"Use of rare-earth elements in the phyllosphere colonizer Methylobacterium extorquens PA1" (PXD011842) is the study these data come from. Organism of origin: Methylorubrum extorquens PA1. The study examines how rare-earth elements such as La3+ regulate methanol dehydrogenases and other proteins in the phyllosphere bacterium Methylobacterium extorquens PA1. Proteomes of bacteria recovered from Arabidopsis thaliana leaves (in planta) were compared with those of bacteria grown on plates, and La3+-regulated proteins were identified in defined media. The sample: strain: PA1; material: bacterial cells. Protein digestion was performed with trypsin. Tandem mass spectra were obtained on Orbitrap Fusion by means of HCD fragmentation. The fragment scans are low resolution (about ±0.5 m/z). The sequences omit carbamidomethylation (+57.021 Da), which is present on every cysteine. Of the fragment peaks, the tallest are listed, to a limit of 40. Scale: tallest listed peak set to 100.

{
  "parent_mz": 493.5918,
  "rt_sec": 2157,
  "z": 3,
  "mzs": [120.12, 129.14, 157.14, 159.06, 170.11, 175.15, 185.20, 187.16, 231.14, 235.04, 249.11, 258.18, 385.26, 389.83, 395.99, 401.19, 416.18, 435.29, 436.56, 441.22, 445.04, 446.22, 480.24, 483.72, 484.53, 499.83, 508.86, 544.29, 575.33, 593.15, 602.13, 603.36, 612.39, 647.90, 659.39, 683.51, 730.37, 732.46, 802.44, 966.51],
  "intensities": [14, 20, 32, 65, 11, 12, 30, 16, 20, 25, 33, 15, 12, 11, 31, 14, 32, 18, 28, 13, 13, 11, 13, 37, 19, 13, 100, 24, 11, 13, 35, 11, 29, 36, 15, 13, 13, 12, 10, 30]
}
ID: LAAGEAPHELESVR
ID confidence: near certain
Modified residues: none; Calculated monoisotopic mass: 1477.7525 Da; Mass error: +0.7 ppm; Intensity explained: 29%; Bond coverage: 8 of 13; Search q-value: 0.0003; Neutral mass: 1477.754 Da
Ions assigned: 175.15 [y_1] | 732.46 [y_6] | 435.29 [y_7^2] | 966.51 [y_8] | 483.72 [y_8^2] | 389.83 [y_10^3] | 612.39 [y_11^2] | 647.90 [y_12^2] | 683.51 [y_13^2] | 185.20 [b_2] | 157.14 [a_2 or y_1-H2O]